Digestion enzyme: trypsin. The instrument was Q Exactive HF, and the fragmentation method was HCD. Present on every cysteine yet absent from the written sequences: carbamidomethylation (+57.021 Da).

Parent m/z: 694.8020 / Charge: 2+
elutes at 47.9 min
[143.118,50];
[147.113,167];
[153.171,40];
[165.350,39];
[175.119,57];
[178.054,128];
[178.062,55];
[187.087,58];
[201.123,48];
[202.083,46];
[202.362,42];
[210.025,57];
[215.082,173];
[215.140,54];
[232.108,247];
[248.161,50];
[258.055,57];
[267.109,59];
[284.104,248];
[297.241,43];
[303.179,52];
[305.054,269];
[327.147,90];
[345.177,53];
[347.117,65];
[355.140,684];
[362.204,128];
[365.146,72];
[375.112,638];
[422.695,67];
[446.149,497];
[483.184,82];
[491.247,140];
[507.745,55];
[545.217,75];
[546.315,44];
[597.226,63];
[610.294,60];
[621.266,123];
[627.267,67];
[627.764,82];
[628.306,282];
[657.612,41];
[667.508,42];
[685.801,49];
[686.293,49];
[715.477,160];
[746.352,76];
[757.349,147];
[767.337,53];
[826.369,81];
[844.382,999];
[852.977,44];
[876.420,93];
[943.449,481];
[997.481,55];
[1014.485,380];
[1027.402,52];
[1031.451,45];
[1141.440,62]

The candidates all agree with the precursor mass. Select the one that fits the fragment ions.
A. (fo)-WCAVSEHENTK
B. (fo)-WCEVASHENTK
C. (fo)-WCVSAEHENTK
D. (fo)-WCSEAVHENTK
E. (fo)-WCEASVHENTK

Candidate A.

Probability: 90%
Explained peaks: y7 (844.382); b2 (375.112); b3 (446.149); y8 (943.449); y9 (1014.485); y5 (628.306); b1 (215.082); y1 (147.113); y6 (757.349); y4 (491.247); y3 (362.204); int(SEHE) (483.184); y7-H2O (826.369); b4 (545.217); y7 2+ (422.695); a2 (347.117); b9 (1141.440); y5-H2O (610.294); int(EH) (267.109); a1 (187.087); y9 2+ (507.745); y3-NH3 (345.177); b8 (1027.402); y2 (248.161); parent-NH3 2+ (686.293); parent-H2O 2+ (685.801)